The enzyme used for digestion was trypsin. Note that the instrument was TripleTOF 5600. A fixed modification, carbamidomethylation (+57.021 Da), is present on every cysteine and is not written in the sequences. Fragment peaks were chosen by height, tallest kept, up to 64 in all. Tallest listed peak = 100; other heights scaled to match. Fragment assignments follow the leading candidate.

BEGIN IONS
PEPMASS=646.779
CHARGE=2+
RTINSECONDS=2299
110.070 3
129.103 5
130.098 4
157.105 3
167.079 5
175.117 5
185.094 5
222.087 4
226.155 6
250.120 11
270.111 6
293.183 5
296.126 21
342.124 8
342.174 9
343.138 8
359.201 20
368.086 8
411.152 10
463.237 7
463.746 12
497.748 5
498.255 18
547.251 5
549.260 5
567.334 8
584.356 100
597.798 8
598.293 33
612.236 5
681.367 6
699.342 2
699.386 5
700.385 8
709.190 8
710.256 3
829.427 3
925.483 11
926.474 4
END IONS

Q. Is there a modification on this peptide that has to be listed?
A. Yes. The peptide carries the following: phosphorylation on S3.

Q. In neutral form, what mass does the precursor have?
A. It comes to 1291.543 Da, via (m/z − 1.00728) × 2.

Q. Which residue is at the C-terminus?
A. That is arginine (R).

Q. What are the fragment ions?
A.
| m/z | ion |
|---|---|
| 175.117 | y1+ |
| 359.201 | y3+ |
| 584.356 | y5+ |
| 699.386 | y6+ |
| 925.483 | y8+ |
| 463.237 | y8++ |
| 368.086 | b3+ |
| 342.174 | y3-NH3+ |
| 567.334 | y5-NH3+ |
| 681.367 | y6-H2O+ |
| 497.748 | y9-H3PO4++ |
| 270.111 | b3-H3PO4+ |
| 597.798 | prec-H3PO4++ |
| 185.094 | int. PS |
| 226.155 | int. PK |

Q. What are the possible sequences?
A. AES[+79.9663]PEDPKPSR
ID confidence: almost certain, 99%

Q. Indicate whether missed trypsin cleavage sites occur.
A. Zero.